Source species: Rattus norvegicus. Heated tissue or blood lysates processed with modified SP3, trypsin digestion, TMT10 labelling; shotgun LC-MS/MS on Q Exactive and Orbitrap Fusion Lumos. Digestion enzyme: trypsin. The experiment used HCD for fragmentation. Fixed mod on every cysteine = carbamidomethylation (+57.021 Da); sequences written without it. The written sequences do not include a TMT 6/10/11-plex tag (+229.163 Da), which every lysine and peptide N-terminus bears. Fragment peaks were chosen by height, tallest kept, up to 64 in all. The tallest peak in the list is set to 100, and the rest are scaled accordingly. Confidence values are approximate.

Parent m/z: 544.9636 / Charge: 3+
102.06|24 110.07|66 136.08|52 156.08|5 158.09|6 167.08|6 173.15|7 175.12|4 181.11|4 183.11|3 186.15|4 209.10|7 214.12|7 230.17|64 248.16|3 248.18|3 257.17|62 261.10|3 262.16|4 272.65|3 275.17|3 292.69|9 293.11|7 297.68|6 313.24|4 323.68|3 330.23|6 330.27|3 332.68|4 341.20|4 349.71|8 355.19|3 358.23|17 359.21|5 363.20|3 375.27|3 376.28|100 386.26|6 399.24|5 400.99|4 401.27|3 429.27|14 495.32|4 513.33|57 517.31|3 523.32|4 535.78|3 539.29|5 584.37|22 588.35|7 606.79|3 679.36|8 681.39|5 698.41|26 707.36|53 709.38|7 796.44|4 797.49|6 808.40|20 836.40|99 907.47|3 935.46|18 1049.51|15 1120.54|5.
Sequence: QADYEVNAHK (high)
PTMs: only the fixed ones | Molecular formula: C66[13C]8H115N17[15N]2O22 | Intensity explained: 86% | Cleavages seen: 8 of 9 | Protein: tRNA N(3)-cytidine methyltransferase (Mettl2, A6HJX3) | Position in protein: 67-76 | Taxon: Rattus norvegicus | Measured neutral mass: 1631.869 Da
Fragment matches: imm E 102.06; imm H 110.07; imm Y 136.08; int(AH-28) 181.11; int(AH) 209.10; int(VN) 214.12; intact tag 230.17; y2^2 257.17; y3^2 292.69; int(YE) 293.11; a1 330.23; y4-17^2 341.20; y4^2 349.71; b1 358.23; y1 376.28; y5^2 399.24; a2 401.27; b2 429.27; y2-18 495.32; y2 513.33; prec-17^3 539.29; y3 584.37; a4 679.36; y4-17 681.39; y4 698.41; b4 707.36; y5 797.49; a5 808.40; b5 836.40; a6 907.47; b6 935.46; b7 1049.51; b8 1120.54